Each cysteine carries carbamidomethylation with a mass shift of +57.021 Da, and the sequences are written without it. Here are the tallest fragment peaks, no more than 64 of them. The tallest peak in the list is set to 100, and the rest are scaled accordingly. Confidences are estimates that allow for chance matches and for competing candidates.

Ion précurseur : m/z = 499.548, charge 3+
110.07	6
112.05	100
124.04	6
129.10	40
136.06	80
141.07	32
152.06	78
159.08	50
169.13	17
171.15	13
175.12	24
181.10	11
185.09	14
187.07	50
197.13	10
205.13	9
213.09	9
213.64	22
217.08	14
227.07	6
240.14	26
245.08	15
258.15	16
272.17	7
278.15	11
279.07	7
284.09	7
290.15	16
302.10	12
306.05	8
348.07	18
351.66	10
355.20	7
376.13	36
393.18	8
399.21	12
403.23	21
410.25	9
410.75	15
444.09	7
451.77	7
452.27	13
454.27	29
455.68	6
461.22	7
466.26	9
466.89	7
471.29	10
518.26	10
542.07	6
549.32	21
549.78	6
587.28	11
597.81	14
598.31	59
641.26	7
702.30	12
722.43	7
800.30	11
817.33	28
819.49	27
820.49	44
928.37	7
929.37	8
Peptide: KEPVQDDS(+79.97)DLDR, probability 99%
Modifications: phosphorylation on S8
Bond coverage: 7 of 11
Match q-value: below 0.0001
Protein match: Cytoplasmic dynein 1 intermediate chain 1 (DYNC1I1, O14576)
Protein's organism: Homo sapiens
Marked peaks: 175.12 y1 | 290.15 y2 | 403.23 y3 | 518.26 y4 | 258.15 b2 | 355.20 b3 | 454.27 b4 | 587.28 y5-H3PO4 | 702.30 y6-H3PO4 | 351.66 y6-H3PO4²⁺ | 817.33 y7-H3PO4 | 240.14 b2-H2O | 466.89 parent-H3PO4³⁺

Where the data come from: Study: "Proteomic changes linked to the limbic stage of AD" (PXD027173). Organism: Homo sapiens. The sample: material: brain tissue, perirhinal cortex; clinical group: Alzheimer's disease (Braak stage III-IV); extract: Fe(III)-IMAC phosphopeptide enrichment. Protein cleavage by trypsin. MS/MS on Q Exactive HF, fragmentation by HCD.